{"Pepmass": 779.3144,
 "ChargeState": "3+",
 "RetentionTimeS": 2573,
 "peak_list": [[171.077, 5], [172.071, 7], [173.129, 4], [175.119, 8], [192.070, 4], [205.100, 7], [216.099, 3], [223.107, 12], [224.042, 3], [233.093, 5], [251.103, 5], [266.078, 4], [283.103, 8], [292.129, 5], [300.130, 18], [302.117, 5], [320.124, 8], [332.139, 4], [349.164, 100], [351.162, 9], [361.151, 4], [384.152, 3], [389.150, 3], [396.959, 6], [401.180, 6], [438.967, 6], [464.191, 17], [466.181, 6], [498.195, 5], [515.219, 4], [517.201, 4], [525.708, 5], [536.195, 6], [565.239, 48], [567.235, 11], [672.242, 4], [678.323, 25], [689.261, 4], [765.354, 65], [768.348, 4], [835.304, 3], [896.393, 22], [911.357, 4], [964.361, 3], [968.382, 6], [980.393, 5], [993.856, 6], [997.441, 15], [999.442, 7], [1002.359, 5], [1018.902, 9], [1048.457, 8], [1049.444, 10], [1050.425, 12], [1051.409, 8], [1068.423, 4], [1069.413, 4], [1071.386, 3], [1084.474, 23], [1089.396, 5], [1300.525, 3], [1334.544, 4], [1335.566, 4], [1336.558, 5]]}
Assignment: unidentified
Neutral mass: 2334.921 Da

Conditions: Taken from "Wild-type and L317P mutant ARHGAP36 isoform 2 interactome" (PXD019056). Sample species: Mus musculus. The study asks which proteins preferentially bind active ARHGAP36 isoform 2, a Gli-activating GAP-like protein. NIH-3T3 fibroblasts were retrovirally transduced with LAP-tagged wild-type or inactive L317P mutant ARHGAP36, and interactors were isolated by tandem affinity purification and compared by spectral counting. Sample details: strain: NIH-3T3; material: fibroblast cells; treatment: retroviral transduction of ARHGAP36-LAP; time: 24 hours after transduction; medium: DMEM with 10% calf serum; extract: LAP tandem affinity purification (anti-GFP and S-protein beads), on-bead digest. Proteolysis: trypsin.